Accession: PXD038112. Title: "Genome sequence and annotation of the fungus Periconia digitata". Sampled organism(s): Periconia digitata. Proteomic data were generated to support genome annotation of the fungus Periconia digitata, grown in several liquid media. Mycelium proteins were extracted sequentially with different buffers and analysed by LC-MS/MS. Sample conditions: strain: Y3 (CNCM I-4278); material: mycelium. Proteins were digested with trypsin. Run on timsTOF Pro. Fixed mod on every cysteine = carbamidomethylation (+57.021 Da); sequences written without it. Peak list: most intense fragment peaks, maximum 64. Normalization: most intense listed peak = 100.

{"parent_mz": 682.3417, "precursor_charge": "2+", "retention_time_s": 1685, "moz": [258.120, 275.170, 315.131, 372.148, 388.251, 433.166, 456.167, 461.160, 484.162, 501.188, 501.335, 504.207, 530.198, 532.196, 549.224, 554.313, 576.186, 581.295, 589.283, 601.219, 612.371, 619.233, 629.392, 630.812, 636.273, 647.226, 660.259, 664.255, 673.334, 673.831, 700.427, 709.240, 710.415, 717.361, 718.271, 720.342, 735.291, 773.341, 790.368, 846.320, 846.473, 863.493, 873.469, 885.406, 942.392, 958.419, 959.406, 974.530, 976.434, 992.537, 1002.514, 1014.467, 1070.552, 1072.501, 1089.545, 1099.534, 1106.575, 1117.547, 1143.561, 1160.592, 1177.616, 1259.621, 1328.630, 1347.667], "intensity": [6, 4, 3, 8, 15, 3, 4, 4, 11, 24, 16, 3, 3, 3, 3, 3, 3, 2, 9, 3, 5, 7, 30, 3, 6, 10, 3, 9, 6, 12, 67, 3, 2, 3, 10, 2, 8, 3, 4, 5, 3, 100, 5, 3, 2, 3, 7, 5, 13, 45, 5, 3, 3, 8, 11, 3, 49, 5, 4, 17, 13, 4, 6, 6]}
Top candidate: DAANEYAQILQK 99%
Precursor error: -6.7 ppm
Share of listed intensity explained: 79%
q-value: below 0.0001
Protein: 40S ribosomal protein S6 (PDIGIT_LOCUS12366, A0A9W4XSN9)
Position in protein: 215-226
Protein's organism: Periconia digitata
Observed mass: 1362.669 Da
Matched peaks:
- y2, 275.17
- b4, 372.15
- y3, 388.25
- b5-17, 484.16
- b5, 501.19
- y4, 501.34
- y5-17, 612.37
- y5, 629.39
- b6-17, 647.23
- b6, 664.26
- p-18^2+, 673.33
- p-17^2+, 673.83
- y6, 700.43
- b7-17, 718.27
- b7, 735.29
- b8-17, 846.32
- y7-17, 846.47
- y7, 863.49
- b9-18, 958.42
- b9-17, 959.41
- y8-18, 974.53
- b9, 976.43
- y8, 992.54
- b10-17, 1072.50
- y9-17, 1089.55
- y9, 1106.58
- y10-17, 1160.59
- y10, 1177.62